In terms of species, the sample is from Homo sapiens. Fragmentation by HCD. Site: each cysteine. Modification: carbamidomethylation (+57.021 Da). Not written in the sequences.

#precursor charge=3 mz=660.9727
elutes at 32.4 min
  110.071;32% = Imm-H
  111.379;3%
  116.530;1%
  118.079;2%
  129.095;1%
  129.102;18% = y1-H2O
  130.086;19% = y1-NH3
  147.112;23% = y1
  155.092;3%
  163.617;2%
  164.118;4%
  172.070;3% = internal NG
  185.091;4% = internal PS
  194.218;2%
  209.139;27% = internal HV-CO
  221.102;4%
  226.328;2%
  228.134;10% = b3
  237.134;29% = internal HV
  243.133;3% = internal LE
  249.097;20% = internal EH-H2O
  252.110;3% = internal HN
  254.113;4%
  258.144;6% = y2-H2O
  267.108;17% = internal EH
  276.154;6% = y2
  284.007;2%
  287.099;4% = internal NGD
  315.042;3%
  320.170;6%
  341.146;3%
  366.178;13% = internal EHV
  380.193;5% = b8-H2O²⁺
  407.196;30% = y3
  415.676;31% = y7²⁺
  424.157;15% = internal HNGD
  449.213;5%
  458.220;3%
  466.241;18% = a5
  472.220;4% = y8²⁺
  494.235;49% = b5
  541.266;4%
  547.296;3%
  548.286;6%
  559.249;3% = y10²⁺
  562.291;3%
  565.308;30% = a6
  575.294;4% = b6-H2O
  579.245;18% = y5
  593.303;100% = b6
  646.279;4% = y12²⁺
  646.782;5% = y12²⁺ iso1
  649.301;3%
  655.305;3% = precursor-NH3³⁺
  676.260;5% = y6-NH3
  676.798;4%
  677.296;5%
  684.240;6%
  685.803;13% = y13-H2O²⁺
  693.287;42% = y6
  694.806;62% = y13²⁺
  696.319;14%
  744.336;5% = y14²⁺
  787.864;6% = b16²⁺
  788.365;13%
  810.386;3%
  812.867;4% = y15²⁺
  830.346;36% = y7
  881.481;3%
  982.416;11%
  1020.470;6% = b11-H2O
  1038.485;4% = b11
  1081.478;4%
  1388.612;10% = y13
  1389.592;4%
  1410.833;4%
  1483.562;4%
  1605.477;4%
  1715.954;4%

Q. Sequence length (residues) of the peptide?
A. 19 amino acid residues.

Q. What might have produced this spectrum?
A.
- GGLEHVPSSSSIHNGDMEK: 99%

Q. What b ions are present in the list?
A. b3, b5, b6, b11 and b16.

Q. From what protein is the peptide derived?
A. BCL2/adenovirus E1B 19 kDa protein-interacting protein 3-like (BNIP3L, O60238), residues 55 to 73.

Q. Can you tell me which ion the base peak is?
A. You are looking at b6 at m/z 593.303, which corresponds to the first 6 residues (GGLEHV), charge 1+.

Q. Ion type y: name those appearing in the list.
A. y1, y2, y3, y5, y6, y7, y8, y10, y12, y13, y14 and y15.